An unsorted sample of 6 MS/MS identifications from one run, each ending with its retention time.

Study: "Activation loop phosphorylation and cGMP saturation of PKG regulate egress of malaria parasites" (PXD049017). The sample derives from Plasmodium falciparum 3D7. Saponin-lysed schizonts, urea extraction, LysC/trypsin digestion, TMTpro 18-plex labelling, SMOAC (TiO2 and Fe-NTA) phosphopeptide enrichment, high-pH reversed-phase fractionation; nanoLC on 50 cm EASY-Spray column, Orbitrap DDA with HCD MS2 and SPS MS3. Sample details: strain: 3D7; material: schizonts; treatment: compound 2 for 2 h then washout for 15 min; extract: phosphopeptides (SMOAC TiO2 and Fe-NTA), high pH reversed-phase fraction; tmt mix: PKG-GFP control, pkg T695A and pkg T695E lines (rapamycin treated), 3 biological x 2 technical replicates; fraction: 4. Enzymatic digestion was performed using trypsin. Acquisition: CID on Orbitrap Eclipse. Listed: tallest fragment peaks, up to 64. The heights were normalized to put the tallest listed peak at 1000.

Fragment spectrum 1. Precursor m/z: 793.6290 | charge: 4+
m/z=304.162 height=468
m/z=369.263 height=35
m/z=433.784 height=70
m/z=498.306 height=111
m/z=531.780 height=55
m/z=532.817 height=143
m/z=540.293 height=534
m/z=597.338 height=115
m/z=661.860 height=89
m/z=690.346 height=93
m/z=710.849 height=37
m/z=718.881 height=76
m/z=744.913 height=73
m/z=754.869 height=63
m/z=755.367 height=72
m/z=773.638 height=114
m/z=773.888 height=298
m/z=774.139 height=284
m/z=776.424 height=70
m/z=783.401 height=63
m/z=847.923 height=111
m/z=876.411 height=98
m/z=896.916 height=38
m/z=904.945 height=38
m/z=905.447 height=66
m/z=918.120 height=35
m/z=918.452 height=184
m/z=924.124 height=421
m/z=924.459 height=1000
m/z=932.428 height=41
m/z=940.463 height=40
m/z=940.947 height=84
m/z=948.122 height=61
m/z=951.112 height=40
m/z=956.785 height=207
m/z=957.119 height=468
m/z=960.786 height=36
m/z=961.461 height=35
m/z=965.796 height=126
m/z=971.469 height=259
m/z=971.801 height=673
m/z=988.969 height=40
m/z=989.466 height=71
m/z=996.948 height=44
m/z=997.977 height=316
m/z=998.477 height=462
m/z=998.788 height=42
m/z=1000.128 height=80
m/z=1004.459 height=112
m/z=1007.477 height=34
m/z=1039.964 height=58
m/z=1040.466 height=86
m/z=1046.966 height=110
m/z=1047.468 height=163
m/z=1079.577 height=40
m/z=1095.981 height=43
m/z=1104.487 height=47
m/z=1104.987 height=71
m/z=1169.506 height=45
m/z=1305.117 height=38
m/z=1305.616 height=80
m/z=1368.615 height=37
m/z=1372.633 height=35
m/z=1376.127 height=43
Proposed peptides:
* [TMTpro]-K[TMTpro]EES[Phospho]EENEENADNNK[TMTpro]DER (0.99)
Fragment ions:
540.293 → y6²⁺
957.119 → b16³⁺ isotope
304.162 → y2
998.477 → b12-H3PO4²⁺ isotope
997.977 → b12-H3PO4²⁺
956.785 → b16³⁺
1047.468 → b12²⁺ isotope
532.817 → b4-H3PO4²⁺
597.338 → b5-H3PO4²⁺
847.923 → b9-H3PO4²⁺
498.306 → b3²⁺
1046.966 → b12²⁺
876.411 → y12²⁺
690.346 → y9²⁺
661.860 → b6-H3PO4²⁺
1040.466 → y15-H3PO4²⁺ isotope
718.881 → b7-H3PO4²⁺
755.367 → y10²⁺ isotope
1104.987 → y16-H3PO4²⁺ isotope
433.784 → b2²⁺
776.424 → DNNK[TMTpro] internal
905.447 → b10-H3PO4²⁺ isotope
783.401 → b8-H3PO4²⁺
754.869 → y10²⁺
1039.964 → y15-H3PO4²⁺
531.780 → y6-NH3²⁺
1104.487 → y16-H3PO4²⁺
996.948 → y14-NH3²⁺
932.428 → y13-NH3²⁺
940.463 → b11-H3PO4²⁺
1079.577 → y6
904.945 → b10-H3PO4²⁺
896.916 → b9²⁺
710.849 → b6²⁺
369.263 → b1²⁺
Elution time: 33.2 minutes

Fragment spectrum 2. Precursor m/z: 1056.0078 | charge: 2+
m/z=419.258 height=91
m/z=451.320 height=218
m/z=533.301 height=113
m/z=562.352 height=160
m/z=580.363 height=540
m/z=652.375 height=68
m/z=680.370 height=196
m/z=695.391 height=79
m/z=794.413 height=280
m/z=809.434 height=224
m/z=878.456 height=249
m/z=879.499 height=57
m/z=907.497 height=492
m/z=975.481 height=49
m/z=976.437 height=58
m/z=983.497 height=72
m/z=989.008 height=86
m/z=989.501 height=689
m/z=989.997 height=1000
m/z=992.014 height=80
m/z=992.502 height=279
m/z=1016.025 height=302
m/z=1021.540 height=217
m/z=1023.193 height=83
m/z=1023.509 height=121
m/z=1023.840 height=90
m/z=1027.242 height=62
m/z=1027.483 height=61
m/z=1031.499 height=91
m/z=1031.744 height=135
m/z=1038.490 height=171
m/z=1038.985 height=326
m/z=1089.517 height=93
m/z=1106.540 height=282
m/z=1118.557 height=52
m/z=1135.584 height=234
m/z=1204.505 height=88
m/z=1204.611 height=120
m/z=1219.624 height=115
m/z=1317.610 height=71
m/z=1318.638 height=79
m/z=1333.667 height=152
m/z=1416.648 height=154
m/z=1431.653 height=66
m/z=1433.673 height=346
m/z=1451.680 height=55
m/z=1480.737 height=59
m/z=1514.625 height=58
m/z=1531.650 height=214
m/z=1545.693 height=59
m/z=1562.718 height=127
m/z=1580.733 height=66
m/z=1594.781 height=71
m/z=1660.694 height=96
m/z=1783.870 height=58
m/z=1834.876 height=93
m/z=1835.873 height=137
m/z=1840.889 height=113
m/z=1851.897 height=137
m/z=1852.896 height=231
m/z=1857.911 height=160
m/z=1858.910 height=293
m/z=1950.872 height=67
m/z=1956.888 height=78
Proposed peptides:
* [TMTpro]-NNFNINNS[Phospho]NDEK[TMTpro] (0.99)
Fragment ions:
580.363 → y2
907.497 → b5
1433.673 → b10-H3PO4
1106.540 → y7-H3PO4
794.413 → b4
992.502 → y6-H3PO4
878.456 → y5-H3PO4
1135.584 → b7
809.434 → y4
451.320 → y1
1021.540 → b6
1531.650 → b10
680.370 → b3
562.352 → y2-H2O
1333.667 → y9-H3PO4
1562.718 → b11-H3PO4
1204.611 → b8-H3PO4
1219.624 → y8-H3PO4
533.301 → b2
1660.694 → b11
419.258 → b1
1318.638 → b9-H3PO4
695.391 → y3
1317.610 → y8
1594.781 → y11-H3PO4
652.375 → a3
1431.653 → y9
1480.737 → y10-H3PO4
976.437 → y5
1514.625 → b10-NH3
879.499 → a5
1118.557 → b7-NH3
Elution time: 65.6 minutes

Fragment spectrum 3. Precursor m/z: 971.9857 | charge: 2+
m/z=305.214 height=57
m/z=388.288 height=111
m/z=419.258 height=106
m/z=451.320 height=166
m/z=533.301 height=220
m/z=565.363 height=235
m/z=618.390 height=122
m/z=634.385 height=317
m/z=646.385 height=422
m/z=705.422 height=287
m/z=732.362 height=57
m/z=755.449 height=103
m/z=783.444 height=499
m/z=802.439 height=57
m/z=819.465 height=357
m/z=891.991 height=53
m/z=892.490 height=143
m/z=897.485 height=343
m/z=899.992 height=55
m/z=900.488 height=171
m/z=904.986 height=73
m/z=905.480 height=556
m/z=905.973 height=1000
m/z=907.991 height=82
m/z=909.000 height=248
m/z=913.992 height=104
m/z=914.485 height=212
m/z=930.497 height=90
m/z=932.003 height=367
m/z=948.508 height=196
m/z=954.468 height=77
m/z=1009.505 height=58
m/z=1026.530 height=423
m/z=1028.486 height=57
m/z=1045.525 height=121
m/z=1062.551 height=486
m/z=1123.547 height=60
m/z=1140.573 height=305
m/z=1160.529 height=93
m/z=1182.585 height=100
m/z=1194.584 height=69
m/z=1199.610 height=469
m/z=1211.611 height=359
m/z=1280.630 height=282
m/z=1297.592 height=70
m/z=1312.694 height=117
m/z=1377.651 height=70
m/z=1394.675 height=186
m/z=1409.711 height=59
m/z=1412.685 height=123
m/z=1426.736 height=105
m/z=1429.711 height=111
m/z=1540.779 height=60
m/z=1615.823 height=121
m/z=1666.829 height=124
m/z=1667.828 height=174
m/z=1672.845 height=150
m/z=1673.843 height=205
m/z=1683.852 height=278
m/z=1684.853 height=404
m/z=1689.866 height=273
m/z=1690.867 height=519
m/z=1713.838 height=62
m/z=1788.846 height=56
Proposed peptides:
* [TMTpro]-NNLHNENAS[Phospho]NK[TMTpro] (0.99)
Fragment ions:
783.444 → b4
1062.551 → y7-H3PO4
1199.610 → y8-H3PO4
1026.530 → b6
646.385 → b3
1211.611 → b8
819.465 → y5-H3PO4
897.485 → b5
634.385 → y3-H3PO4
1140.573 → b7
705.422 → y4-H3PO4
1280.630 → b9-H3PO4
565.363 → y2
533.301 → b2
948.508 → y6-H3PO4
1394.675 → b10-H3PO4
451.320 → y1
618.390 → a3
1312.694 → y9-H3PO4
419.258 → b1
1426.736 → y10-H3PO4
755.449 → a4
1160.529 → y7
1297.592 → y8
1194.584 → b8-NH3
1123.547 → b7-NH3
1009.505 → b6-NH3
305.214 → whole tag
732.362 → y3
Elution time: 28.2 minutes

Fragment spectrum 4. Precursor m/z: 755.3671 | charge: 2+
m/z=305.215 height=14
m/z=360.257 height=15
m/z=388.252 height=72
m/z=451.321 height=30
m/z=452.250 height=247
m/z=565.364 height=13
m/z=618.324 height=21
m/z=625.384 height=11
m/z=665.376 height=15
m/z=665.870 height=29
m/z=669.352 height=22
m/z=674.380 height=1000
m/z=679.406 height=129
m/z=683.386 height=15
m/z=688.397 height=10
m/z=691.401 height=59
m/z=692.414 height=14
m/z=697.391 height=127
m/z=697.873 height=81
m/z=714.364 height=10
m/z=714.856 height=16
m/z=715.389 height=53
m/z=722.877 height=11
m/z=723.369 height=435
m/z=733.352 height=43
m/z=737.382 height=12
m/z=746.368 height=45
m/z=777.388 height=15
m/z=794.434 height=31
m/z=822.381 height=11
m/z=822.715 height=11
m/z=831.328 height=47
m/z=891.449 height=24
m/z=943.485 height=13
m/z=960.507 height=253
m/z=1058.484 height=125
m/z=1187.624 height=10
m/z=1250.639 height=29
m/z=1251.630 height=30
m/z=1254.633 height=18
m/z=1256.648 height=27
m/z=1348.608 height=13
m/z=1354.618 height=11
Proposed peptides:
* [TMTpro]-M[Oxidation]PS[Phospho]DNNK[TMTpro] (0.99)
Fragment ions:
723.369 → precursor-CH4SO²⁺
960.507 → y6-H3PO4
452.250 → b1
679.406 → y3
1058.484 → y6
831.328 → b4
746.368 → precursor-H2O²⁺
733.352 → b4-H3PO4
794.434 → y4
451.321 → y1
618.324 → b3-H3PO4
305.215 → whole tag
565.364 → y2
Elution time: 29.4 minutes

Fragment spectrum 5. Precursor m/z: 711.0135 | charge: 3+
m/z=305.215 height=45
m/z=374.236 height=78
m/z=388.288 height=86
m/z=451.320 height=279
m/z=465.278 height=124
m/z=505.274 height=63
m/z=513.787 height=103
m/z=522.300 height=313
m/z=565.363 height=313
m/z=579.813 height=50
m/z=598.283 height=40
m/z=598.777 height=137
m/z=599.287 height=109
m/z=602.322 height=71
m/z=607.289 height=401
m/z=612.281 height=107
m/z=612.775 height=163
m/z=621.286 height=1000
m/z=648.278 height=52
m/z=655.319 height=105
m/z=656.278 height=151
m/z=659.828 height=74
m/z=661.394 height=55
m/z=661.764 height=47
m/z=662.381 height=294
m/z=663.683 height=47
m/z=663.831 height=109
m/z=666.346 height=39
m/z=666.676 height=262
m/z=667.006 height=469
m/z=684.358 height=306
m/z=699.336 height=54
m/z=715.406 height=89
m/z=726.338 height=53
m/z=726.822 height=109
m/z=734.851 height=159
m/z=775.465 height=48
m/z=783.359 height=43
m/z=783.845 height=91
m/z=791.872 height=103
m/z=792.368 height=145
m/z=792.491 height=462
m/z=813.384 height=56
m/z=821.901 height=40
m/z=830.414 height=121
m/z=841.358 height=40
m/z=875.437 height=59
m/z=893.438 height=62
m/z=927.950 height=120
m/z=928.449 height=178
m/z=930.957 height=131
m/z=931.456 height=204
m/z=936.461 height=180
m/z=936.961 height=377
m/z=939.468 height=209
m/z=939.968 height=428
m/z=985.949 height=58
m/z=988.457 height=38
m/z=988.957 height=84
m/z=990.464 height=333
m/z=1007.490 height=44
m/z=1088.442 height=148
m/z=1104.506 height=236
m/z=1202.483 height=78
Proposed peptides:
* [TMTpro]-S[Phospho]NNLC[Carbamidomethyl]DNHINNK[TMTpro] (0.99)
Fragment ions:
621.286 → b8-H3PO4²⁺
792.491 → y4
990.464 → b6-H3PO4
522.300 → y6²⁺
565.363 → y2
662.381 → y3-NH3
451.320 → y1
1104.506 → b7-H3PO4
734.851 → b10-H3PO4²⁺
1088.442 → b6
792.368 → b11-H3PO4²⁺ isotope
465.278 → y5²⁺
830.414 → y11²⁺
726.822 → b9²⁺
791.872 → b11-H3PO4²⁺
513.787 → y6-NH3²⁺
783.845 → b10²⁺
715.406 → b4-H3PO4
1202.483 → b7
659.828 → y8²⁺
602.322 → b3-H3PO4
875.437 → b5-H3PO4
813.384 → b4
661.394 → y3-H2O
579.813 → y7²⁺
775.465 → y4-NH3
661.764 → b8-NH3²⁺
305.215 → whole tag
821.901 → y11-NH3²⁺
Elution time: 40.3 minutes

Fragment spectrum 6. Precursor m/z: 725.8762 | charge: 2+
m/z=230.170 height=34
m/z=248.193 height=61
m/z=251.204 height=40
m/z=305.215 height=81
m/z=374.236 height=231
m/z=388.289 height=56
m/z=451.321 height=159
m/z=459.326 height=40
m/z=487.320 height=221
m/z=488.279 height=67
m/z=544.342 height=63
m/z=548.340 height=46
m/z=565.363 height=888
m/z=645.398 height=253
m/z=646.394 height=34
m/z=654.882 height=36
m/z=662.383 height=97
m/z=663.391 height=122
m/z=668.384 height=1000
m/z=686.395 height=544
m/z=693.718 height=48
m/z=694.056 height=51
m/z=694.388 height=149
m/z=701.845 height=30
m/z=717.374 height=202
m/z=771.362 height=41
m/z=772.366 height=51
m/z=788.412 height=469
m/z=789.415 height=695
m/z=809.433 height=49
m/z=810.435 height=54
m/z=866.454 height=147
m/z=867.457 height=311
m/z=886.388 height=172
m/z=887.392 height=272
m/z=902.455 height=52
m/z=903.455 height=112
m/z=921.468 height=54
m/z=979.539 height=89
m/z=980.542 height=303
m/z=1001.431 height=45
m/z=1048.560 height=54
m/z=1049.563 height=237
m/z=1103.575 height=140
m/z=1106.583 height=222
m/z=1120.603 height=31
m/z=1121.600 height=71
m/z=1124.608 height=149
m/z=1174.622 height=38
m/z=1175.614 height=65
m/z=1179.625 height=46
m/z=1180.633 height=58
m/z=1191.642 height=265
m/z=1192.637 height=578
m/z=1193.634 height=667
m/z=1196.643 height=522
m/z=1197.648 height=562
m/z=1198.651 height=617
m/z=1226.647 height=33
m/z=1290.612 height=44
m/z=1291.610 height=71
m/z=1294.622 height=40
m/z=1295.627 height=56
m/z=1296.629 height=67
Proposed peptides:
* [TMTpro]-S[Phospho]LGEDNK[TMTpro] (0.99)
Fragment ions:
565.363 → y2
788.412 → b5-H3PO4
487.320 → b2-H3PO4
886.388 → b5
451.321 → y1
866.454 → y5
662.383 → y3-H2O
979.539 → y6
305.215 → whole tag
544.342 → b3-H3PO4
902.455 → b6-H3PO4
809.433 → y4
548.340 → y2-NH3
771.362 → b4
Elution time: 48.8 minutes